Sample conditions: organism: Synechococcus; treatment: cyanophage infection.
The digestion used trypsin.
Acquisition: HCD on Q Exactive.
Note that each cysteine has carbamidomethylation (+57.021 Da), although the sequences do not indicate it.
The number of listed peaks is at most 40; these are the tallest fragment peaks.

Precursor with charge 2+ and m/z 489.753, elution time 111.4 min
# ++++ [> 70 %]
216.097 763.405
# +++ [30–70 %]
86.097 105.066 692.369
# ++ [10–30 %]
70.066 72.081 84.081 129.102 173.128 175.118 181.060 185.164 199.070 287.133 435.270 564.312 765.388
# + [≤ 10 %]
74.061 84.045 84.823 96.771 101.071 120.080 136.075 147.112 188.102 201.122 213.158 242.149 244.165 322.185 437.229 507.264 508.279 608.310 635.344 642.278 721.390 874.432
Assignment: SQAGAELFR, 0.99
Calculated monoisotopic mass: 977.4930 Da
Backbone bonds with an ion: 7 of 8
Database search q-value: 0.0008
Measured neutral mass: 977.491 Da
Residues the ladder does not order: S1-Q2
Peaks accounted for: 84.045 is E-H2O immonium, 86.097 is L/I immonium, 101.071 is Q immonium, 120.080 is F immonium, 175.118 is y1, 188.102 is a2, 199.070 is b2-NH3, 216.097 is b2, 287.133 is b3, 322.185 is y2, 435.270 is y3, 437.229 is y8-H2O²⁺, 564.312 is y4, 635.344 is y5, 692.369 is y6, 763.405 is y7, 874.432 is y8-NH3